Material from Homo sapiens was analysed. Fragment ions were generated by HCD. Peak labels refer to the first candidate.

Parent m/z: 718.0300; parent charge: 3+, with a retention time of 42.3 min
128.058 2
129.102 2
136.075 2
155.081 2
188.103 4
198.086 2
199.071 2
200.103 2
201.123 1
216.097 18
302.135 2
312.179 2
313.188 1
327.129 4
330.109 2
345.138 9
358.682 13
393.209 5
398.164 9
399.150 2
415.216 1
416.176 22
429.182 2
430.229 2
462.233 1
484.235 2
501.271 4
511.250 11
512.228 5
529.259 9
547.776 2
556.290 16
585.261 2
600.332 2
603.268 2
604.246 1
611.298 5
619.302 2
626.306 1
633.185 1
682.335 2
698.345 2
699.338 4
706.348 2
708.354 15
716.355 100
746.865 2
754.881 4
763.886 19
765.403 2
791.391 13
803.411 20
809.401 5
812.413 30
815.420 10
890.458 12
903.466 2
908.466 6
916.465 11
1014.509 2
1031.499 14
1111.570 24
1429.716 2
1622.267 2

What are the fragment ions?
a2 (188.103) | b2-H2O (198.086) | b2-NH3 (199.071) | int(SL) (201.123) | b2 (216.097) | int(TEA) (302.135) | b3-H2O (327.129) | b3 (345.138) | y6^2+ (358.682) | int(PPPT) (393.209) | b4-H2O (398.164) | b4-NH3 (399.150) | int(TEAL) (415.216) | b4 (416.176) | b5-H2O (511.250) | b5-NH3 (512.228) | b5 (529.259) | int(PSRDE) (585.261) | int(PPTSLD) (611.298) | y5 (619.302) | b6 (626.306) | y6-H2O (698.345) | y6 (716.355) | y14-H2O^2+ (754.881) | y14^2+ (763.886) | y15-H2O^2+ (803.411) | y15^2+ (812.413) | y7 (815.420) | y8 (916.465) | y9 (1031.499) | y13 (1429.716)

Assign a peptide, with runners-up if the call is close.
NTEALPPPTSLDTVPSRDEL
Conf.: 99%

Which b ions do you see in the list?
b2, b3, b4, b5 and b6.

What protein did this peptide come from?
Procollagen galactosyltransferase 2 (COLGALT2, Q8IYK4), residues 607 to 626.